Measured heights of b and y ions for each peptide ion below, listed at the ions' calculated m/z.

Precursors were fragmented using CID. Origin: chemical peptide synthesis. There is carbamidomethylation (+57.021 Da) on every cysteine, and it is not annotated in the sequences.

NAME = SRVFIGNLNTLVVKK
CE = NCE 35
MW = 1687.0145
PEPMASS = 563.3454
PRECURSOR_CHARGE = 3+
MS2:
{374.276, 12%} <y3>
{444.259, 25%} <b8++>
{457.805, 12%} <y8++>
{473.345, 38%} <y4>
{490.277, 38%} <b4>
{501.280, 12%} <b9++>
{514.827, 12%} <y9++>
{543.338, 75%} <y10++>
{551.804, 88%} <b10++>
{586.429, 100%} <y5>
{599.880, 12%} <y11++>
{603.361, 38%} <b5>
{657.880, 12%} <b12++>
{660.383, 25%} <b6>
{687.476, 62%} <y6>
{722.948, 12%} <y13++>
{771.462, 25%} <b14++>
{774.426, 100%} <b7>
{801.519, 62%} <y7>
{887.510, 25%} <b8>
END

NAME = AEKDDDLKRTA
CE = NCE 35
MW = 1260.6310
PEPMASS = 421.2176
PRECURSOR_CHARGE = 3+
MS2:
{201.087, 3%} <b2>
{238.153, 1%} <y4++>
{294.695, 100%} <y5++>
{347.204, 4%} <y3>
{352.208, 7%} <y6++>
{409.722, 20%} <y7++>
{444.209, 4%} <b4>
{458.225, 1%} <b8++>
{467.235, 5%} <y8++>
{475.299, 6%} <y4>
{531.283, 18%} <y9++>
{559.236, 4%} <b5>
{586.799, 2%} <b10++>
{595.804, 2%} <y10++>
{674.263, 29%} <b6>
END

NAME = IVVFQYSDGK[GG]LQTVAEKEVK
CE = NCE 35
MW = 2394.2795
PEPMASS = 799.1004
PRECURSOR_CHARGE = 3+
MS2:
{246.181, 2%} <y2>
{312.228, 7%} <b3>
{375.224, 5%} <y3>
{459.297, 2%} <b4>
{503.319, 2%} <y4>
{516.290, 1%} <y9++>
{572.832, 6%} <y10++>
{587.355, 3%} <b5>
{626.322, 2%} <b10++>
{632.361, 4%} <y5>
{693.901, 3%} <y11++>
{703.398, 6%} <y6>
{722.412, 24%} <y12++>
{746.893, 3%} <b12++>
{750.419, 7%} <b6>
{779.925, 15%} <y13++>
{823.441, 15%} <y14++>
{837.451, 1%} <b7>
{846.951, 1%} <b14++>
{882.470, 2%} <b15++>
{903.515, 4%} <y8>
{904.973, 33%} <y15++>
{946.991, 2%} <b16++>
{952.477, 5%} <b8>
{969.002, 38%} <y16++>
{1009.499, 2%} <b9>
{1011.039, 2%} <b17++>
{1031.573, 3%} <y9>
{1042.537, 100%} <y17++>
{1075.560, 7%} <b18++>
{1092.071, 99%} <y18++>
{1125.094, 3%} <b19++>
{1141.605, 6%} <y19++>
{1144.657, 3%} <y10>
{1251.637, 1%} <b10>
{1443.817, 2%} <y12>
END

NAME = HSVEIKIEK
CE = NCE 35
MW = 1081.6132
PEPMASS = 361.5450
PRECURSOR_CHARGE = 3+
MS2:
{147.113, 6%} <y1>
{195.123, 2%} <y3++>
{225.098, 5%} <b2>
{259.171, 2%} <y4++>
{276.155, 3%} <y2>
{315.713, 100%} <y5++>
{324.167, 3%} <b3>
{389.239, 18%} <y3>
{404.240, 2%} <b7++>
{429.768, 2%} <y7++>
{453.209, 40%} <b4>
{468.761, 15%} <b8++>
{473.284, 11%} <y8++>
{517.334, 7%} <y4>
{566.293, 8%} <b5>
{694.388, 1%} <b6>
{759.461, 1%} <y6>
END

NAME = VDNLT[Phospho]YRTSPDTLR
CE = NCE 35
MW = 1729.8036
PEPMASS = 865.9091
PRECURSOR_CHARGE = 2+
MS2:
{288.203, 3%} <y2>
{329.146, 2%} <b3>
{389.251, 51%} <y3>
{442.230, 2%} <b4>
{473.259, 12%} <y8++>
{504.278, 4%} <y4>
{522.232, 1%} <b8++>
{554.791, 100%} <y9++>
{565.748, 3%} <b9++>
{601.330, 22%} <y5>
{614.274, 4%} <b10++>
{623.244, 5%} <b5>
{645.298, 6%} <y10++>
{671.787, 5%} <b11++>
{688.362, 30%} <y6>
{701.840, 20%} <y11++>
{722.311, 2%} <b12++>
{758.861, 94%} <y12++>
{786.307, 10%} <b6>
{789.410, 21%} <y7>
{942.408, 14%} <b7>
{945.511, 21%} <y8>
{1043.456, 3%} <b8>
{1108.575, 24%} <y9>
{1130.488, 6%} <b9>
{1227.541, 2%} <b10>
{1289.589, 2%} <y10>
{1342.568, 19%} <b11>
{1402.673, 2%} <y11>
{1556.699, 2%} <b13>
END